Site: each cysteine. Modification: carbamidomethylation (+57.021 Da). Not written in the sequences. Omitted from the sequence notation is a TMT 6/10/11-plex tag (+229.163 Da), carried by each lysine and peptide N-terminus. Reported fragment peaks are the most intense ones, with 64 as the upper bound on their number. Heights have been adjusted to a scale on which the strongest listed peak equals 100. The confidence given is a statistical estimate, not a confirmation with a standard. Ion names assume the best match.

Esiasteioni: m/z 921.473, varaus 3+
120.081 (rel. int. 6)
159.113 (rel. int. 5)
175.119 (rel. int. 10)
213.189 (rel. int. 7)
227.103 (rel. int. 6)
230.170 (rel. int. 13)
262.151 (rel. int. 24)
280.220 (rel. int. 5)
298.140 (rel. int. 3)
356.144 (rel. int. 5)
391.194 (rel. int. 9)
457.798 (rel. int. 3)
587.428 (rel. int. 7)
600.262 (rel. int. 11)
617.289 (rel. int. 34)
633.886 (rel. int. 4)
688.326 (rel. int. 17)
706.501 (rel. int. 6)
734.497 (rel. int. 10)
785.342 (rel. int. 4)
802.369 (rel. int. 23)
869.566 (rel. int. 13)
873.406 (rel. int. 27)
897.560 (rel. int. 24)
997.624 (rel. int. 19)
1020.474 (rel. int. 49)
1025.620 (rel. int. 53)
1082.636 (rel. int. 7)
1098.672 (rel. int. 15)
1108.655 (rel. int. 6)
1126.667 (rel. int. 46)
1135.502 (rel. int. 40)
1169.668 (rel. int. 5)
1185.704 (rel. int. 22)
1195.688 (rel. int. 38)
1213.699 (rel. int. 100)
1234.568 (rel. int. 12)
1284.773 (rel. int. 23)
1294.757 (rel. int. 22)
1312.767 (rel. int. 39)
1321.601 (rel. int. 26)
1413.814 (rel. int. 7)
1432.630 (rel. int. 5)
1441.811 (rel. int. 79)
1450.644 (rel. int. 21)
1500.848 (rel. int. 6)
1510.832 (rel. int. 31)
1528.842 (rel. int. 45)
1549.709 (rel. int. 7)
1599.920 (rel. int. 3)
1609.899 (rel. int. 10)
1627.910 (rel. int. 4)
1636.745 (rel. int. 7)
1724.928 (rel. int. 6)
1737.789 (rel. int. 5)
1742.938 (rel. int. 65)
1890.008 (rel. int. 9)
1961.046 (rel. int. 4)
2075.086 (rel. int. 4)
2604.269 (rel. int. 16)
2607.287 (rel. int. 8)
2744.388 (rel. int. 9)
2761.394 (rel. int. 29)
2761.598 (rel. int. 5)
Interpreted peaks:
120.081 imm F
175.119 y1
227.103 int. PE
230.170 cleaved tag
262.151 y2
298.140 int. APE
356.144 int. PEE
391.194 y3
587.428 b1
600.262 y5-17
617.289 y5
688.326 y6
706.501 a2
734.497 b2
785.342 y7-17
802.369 y7
869.566 a3
873.406 y8
897.560 b3
997.624 a4
1020.474 y9
1025.620 b4
1098.672 a5
1108.655 b5-18
1126.667 b5
1135.502 y10
1185.704 a6
1195.688 b6-18
1213.699 b6
1234.568 y11
1284.773 a7
1294.757 b7-18
1312.767 b7
1321.601 y12
1413.814 a8
1432.630 y13-18
1441.811 b8
1450.644 y13
1500.848 a9
1510.832 b9-18
1528.842 b9
1549.709 y14
1599.920 a10
1609.899 b10-18
1627.910 b10
1636.745 y15
1724.928 b11-18
1737.789 y16
1742.938 b11
1890.008 b12
1961.046 b13
2075.086 b14
First choice: KFYQTSVESVDFANAPEESR
Match confidence: confident, 99%
Other contenders: -
PTMs: only the fixed ones
Elemental formula: C117[13C]8H190N28[15N]2O40
Theoretical neutral mass: 2761.3965 Da
Bonds covered: 18 of 19
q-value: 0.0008
From protein: Serpin B3 (SERPINB3, P29508)
Location: 125-144
Neutral mass: 2761.397 Da

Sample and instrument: Derived from Homo sapiens. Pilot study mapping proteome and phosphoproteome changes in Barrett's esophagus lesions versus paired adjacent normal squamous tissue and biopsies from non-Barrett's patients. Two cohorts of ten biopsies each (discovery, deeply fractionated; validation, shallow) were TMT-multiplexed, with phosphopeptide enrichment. Sample details: material: esophageal biopsy; multiplexed: Barrett's esophagus, paired adjacent normal and non-Barrett's control biopsies. The digest was prepared with trypsin. Data were collected on Q Exactive HF-X. Where isotope peaks gave a fragment's charge, it was converted to its singly charged m/z.